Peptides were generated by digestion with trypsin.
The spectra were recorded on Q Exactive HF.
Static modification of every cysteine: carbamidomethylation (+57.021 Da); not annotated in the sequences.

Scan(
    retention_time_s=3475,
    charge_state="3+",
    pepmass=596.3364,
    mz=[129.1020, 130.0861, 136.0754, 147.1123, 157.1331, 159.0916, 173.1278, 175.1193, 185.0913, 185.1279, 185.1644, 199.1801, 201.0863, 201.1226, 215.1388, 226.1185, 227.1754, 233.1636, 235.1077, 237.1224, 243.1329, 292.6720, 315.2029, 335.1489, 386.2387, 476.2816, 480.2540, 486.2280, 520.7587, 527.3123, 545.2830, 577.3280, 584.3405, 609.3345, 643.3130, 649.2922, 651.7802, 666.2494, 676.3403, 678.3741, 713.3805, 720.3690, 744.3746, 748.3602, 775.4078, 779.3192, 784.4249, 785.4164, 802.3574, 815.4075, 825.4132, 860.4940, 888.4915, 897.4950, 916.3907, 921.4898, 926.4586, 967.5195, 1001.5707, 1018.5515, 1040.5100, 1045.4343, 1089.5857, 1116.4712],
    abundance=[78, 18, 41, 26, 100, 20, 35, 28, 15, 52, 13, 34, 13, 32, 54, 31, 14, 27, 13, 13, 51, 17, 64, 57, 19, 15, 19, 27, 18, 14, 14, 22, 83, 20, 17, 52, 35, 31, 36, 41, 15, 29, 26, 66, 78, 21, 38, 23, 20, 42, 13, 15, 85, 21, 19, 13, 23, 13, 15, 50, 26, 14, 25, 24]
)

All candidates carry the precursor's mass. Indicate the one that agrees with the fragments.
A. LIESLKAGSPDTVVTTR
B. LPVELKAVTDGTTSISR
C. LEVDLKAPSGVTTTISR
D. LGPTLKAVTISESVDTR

Which one? C, LEVDLKAPSGVTTTISR. The matched b and y ions number 4 for A, 1 for B, 8 for C and 1 for D.

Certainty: 0.99
Marked peaks: a2 215.1388, b2 243.1329, y10 1018.5515, y6 678.3741, y1 175.1193, y11 1089.5857, y5 577.3280, y4 476.2816, y9 921.4898
Likely also present: GGLRYEVILAEPTAPAK/3 at m/z 595.67, with y1 147.1123, y3 315.2029, y4 386.2387, y6 584.3405, b6 676.3403, y7 713.3805, b7 775.4078, b8 888.4915, y9 897.4950, b9 1001.5707